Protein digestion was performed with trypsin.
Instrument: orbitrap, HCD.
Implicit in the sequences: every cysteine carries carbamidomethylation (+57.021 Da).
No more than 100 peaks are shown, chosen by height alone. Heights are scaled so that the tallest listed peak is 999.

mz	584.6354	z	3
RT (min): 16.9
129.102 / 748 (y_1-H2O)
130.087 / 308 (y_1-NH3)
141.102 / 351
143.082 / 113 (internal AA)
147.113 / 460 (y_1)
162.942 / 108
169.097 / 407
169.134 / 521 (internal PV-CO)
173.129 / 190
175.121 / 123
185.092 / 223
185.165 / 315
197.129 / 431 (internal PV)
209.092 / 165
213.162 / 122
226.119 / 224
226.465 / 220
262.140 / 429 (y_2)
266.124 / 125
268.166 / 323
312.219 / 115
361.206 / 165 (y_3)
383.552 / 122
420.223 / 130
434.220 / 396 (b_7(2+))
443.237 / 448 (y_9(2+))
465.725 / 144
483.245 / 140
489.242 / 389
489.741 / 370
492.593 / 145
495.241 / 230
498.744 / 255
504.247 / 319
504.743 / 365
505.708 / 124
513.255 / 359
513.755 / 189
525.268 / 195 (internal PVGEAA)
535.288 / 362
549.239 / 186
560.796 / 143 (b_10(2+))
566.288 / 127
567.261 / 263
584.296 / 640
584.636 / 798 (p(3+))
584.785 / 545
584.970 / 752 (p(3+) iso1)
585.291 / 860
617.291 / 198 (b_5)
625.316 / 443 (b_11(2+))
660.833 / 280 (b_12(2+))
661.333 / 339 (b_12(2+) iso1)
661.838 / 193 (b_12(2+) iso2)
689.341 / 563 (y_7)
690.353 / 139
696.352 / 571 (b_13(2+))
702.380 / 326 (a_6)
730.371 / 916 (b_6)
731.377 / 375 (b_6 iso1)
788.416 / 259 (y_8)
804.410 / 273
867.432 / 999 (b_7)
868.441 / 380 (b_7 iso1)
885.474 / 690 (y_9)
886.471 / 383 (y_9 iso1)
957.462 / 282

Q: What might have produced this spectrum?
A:
* RTEETLHPVGEAAVDK | almost certain

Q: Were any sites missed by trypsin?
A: Cleavage did not occur after R1; the total is 1.

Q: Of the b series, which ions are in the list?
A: b5, b6, b7, b10, b11, b12 and b13.

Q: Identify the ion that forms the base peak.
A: m/z 867.432 = b_7; the first 7 residues (RTEETLH), charge 1+.

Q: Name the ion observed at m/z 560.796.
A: m/z 560.796 corresponds to b_10(2+), i.e. the first 10 residues (RTEETLHPVG), charge 2+.